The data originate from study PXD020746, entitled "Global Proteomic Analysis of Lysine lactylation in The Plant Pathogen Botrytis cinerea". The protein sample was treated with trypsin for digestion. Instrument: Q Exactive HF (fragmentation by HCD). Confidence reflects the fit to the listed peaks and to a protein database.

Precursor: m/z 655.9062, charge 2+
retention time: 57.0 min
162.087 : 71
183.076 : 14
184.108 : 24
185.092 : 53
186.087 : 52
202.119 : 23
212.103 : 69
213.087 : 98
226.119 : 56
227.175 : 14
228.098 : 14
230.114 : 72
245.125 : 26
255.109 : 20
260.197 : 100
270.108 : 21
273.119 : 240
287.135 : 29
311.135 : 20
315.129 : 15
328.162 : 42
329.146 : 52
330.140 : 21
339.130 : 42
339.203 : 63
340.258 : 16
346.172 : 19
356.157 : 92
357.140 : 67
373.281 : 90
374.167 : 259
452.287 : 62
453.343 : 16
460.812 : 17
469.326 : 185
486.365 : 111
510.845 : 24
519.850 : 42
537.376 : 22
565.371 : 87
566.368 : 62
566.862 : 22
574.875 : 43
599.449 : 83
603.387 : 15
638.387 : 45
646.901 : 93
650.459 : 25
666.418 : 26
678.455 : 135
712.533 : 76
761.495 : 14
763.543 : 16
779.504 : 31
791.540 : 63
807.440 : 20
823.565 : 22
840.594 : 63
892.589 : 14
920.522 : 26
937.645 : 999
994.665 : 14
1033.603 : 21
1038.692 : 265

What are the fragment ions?
internal GQ = 186.087, internal QT-CO = 202.119, internal QT-H2O = 212.103, internal PQ = 226.119, internal LL = 227.175, internal QT = 230.114, a3 = 245.125, b3-H2O = 255.109, y2 = 260.197, b3 = 273.119, internal GQT = 287.135, internal PQL = 339.203, internal LLL = 340.258, a4 = 346.172, b4-H2O = 356.157, b4-NH3 = 357.140, y3 = 373.281, b4 = 374.167, internal PQLL = 452.287, internal LLLL = 453.343, y8-NH3²⁺ = 460.812, y8²⁺ = 469.326, y4 = 486.365, y9-H2O²⁺ = 510.845, y9²⁺ = 519.850, internal PQLLL = 565.371, y10-H2O²⁺ = 574.875, y5 = 599.449, y11-H2O²⁺ = 603.387, parent-H2O²⁺ = 646.901, internal PQLLLL = 678.455, y6 = 712.533, b8-H2O = 807.440, y7-NH3 = 823.565, y7 = 840.594, b9-H2O = 920.522, y8 = 937.645, b10-H2O = 1033.603, y9 = 1038.692

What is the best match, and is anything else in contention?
{"SGQTPQLLLLLK": 0.99}

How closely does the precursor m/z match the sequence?
Taking 655.9057 as the calculated m/z, the error equals +0.7 ppm.

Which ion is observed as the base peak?
m/z 937.645 = y8; the last 8 residues (PQLLLLLK), charge 1+.

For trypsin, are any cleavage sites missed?
The peptide contains none.

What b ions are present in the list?
b3 and b4.